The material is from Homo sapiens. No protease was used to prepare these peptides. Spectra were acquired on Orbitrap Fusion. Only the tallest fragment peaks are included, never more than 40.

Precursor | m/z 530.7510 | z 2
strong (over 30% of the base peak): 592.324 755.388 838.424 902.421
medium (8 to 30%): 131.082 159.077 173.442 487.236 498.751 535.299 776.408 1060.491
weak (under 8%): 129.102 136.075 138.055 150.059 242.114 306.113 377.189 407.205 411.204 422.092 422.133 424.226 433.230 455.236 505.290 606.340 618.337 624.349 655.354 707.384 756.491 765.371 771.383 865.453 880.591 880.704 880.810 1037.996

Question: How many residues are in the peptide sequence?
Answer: The peptide is 9 residues long.

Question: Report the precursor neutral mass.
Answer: In daltons, 1059.487, from (m/z − 1.00728) × 2.

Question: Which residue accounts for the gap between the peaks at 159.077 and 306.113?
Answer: A residue mass of 147.035, that of methionine (M) with oxidation, matches the observed gap of 147.036.

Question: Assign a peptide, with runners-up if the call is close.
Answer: SAM[Oxidation]YSRKAM, near certain, 99%

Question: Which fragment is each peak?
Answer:
- a2, 131.082
- Imm-Y, 136.075
- y1, 150.059
- b2, 159.077
- b3-CH4SO, 242.114
- b3, 306.113
- internal YSR, 407.205
- y8-CH4SO^2+, 455.236
- y8^2+, 487.236
- parent-CH4SO^2+, 498.751
- y4, 505.290
- internal YSRK, 535.299
- y5, 592.324
- y6, 755.388
- b7-CH4SO, 776.408
- y7-CH4SO, 838.424
- y7, 902.421
- parent, 1060.491

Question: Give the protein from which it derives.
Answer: Large ribosomal subunit protein eL6 (RPL6, Q02878), residues 60 to 68.